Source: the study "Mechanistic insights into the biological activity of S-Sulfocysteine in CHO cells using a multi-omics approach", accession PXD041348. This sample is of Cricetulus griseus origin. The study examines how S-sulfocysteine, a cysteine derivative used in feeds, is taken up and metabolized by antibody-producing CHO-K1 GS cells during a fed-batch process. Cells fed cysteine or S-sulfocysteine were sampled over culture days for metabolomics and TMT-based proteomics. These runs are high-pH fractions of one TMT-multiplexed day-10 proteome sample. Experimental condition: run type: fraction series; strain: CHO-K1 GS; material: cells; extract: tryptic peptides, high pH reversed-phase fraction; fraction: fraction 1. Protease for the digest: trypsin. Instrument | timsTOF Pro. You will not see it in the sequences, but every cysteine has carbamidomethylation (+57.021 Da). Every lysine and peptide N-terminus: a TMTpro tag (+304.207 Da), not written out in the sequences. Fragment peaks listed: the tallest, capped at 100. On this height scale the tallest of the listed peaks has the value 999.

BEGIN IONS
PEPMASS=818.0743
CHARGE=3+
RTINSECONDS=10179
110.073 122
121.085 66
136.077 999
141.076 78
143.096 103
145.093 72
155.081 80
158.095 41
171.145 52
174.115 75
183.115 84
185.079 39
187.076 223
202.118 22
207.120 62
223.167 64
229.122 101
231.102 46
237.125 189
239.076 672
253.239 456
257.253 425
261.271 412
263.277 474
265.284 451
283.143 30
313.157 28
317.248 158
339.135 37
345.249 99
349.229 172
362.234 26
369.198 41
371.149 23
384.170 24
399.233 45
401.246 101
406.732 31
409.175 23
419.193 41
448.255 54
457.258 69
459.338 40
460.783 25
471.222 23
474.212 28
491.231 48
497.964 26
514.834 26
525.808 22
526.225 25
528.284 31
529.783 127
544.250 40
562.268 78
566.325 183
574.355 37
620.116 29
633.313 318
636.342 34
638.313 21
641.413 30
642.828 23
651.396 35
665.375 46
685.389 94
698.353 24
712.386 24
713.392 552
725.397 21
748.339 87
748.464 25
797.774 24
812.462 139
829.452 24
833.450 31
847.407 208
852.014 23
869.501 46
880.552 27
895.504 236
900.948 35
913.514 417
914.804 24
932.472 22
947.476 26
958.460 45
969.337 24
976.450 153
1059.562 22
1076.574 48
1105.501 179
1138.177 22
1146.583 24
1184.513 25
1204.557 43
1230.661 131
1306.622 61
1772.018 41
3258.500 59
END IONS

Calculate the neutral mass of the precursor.
By the relation M = (m/z − 1.00728) × 3, M is 2451.201 Da.

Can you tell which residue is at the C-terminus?
R, that is, arginine.

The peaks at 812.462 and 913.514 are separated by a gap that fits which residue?
They sit 101.052 apart, and that matches threonine (T) (residue mass 101.048).

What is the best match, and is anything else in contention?
GFGFVTYATVEEVDAAMNAR
How sure: almost certain

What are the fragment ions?
136.077 (immonium Y), 158.095 (y1-NH3), 362.234 (b1), 474.212 (y4-NH3), 544.250 (y10-H2O++), 566.325 (b3), 633.313 (y6), 713.392 (b4), 748.339 (y7), 812.462 (b5), 847.407 (y8), 895.504 (b6-H2O), 913.514 (b6), 976.450 (y9), 1076.574 (b7), 1105.501 (y10), 1204.557 (y11)

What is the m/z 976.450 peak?
That peak, m/z 976.450, is y9: the last 9 residues (EVDAAMNAR), charge 1+.